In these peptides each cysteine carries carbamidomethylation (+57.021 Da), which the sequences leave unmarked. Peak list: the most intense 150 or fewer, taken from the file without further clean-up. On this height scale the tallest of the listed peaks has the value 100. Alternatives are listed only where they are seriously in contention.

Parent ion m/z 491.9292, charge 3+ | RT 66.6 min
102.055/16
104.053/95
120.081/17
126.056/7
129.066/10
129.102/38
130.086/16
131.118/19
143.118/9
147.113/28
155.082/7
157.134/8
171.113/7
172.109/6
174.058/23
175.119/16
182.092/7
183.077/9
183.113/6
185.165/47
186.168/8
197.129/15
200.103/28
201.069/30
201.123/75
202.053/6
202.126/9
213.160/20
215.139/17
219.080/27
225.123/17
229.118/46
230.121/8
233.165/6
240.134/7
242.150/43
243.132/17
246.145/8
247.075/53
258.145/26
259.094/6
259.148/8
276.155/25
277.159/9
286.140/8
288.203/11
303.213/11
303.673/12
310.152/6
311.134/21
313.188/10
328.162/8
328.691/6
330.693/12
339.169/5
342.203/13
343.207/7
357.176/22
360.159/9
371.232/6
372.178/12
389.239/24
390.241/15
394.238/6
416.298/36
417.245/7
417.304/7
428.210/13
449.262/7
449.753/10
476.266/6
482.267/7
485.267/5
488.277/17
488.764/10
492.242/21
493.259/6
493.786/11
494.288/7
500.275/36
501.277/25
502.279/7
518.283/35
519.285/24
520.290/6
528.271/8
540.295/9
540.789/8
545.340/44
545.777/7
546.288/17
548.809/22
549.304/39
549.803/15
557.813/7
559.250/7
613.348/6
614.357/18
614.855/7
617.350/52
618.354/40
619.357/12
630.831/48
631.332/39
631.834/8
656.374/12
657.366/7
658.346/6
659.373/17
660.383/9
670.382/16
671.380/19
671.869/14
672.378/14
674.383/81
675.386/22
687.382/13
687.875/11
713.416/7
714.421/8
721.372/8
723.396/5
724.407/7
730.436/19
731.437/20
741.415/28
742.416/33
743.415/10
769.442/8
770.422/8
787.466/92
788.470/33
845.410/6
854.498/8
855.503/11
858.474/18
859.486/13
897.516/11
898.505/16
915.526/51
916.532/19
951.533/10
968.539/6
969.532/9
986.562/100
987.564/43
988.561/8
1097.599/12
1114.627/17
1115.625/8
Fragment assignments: 102.055 -> Imm-E | 104.053 -> Imm-M | 129.102 -> y1-H2O+ | 130.086 -> y1-NH3+ | 147.113 -> y1+ | 172.109 -> int(QA-CO) | 200.103 -> int(QA) | 201.123 -> int(DL-CO) | 202.126 -> int(DL-CO) iso1 | 215.139 -> int(LE-CO) | 219.080 -> a2+ | 225.123 -> int(LE-H2O) | 229.118 -> int(DL) | 230.121 -> int(DL) iso1 | 242.150 -> int(LQ) | 243.132 -> int(LE) | 247.075 -> b2+ | 259.094 -> int(EE) | 303.213 -> y2+ | 313.188 -> int(LQA) | 328.162 -> int(QAQ) | 328.691 -> y5-H2O++ | 357.176 -> int(DLQ) | 360.159 -> b3+ | 372.178 -> int(LEE) | 394.238 -> y6++ | 416.298 -> y3+ | 417.304 -> y3+ iso1 | 449.262 -> y7-H2O++ | 449.753 -> y7-NH3++ | 485.267 -> y8-NH3++ | 493.786 -> y8++ | 494.288 -> y8++ iso1 | 545.340 -> y4+ | 548.809 -> y9-H2O++ | 549.304 -> y9-NH3++ | 549.803 -> y9-NH3++ iso1 | 557.813 -> y9++ | 559.250 -> b5+ | 614.357 -> y10++ | 614.855 -> y10++ iso1 | 656.374 -> y5-H2O+ | 671.869 -> y11++ | 674.383 -> y5+ | 675.386 -> y5+ iso1 | 787.466 -> y6+ | 788.470 -> y6+ iso1 | 897.516 -> y7-H2O+ | 898.505 -> y7-NH3+ | 915.526 -> y7+ | 916.532 -> y7+ iso1 | 969.532 -> y8-NH3+ | 986.562 -> y8+ | 987.564 -> y8+ iso1 | 988.561 -> y8+ iso2 | 1097.599 -> y9-NH3+ | 1114.627 -> y9+ | 1115.625 -> y9+ iso1
Interpretation: MDLQAQLEELRK
How sure: confident, 99%
Lower-ranked matches: none in contention
Precursor error: +0.0 ppm
Intensity explained: 52%
From protein: Phenylalanine--tRNA ligase alpha subunit (pheS, Q8CWX1)
Organism: Streptococcus mutans
Precursor neutral mass: 1472.766 Da
Stretches of unproven order: none

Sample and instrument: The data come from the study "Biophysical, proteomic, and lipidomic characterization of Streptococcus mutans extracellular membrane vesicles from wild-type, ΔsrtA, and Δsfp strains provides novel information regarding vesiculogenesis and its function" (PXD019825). The origin of the sample is Streptococcus mutans serotype C. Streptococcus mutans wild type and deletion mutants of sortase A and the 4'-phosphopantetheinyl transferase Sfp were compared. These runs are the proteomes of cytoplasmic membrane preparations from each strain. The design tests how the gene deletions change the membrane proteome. Experimental condition: material: cytoplasmic membrane; medium: Terleckyj defined medium; genotype: wild type. The peptides come from proteins digested with trypsin. Spectrometer: Q Exactive HF.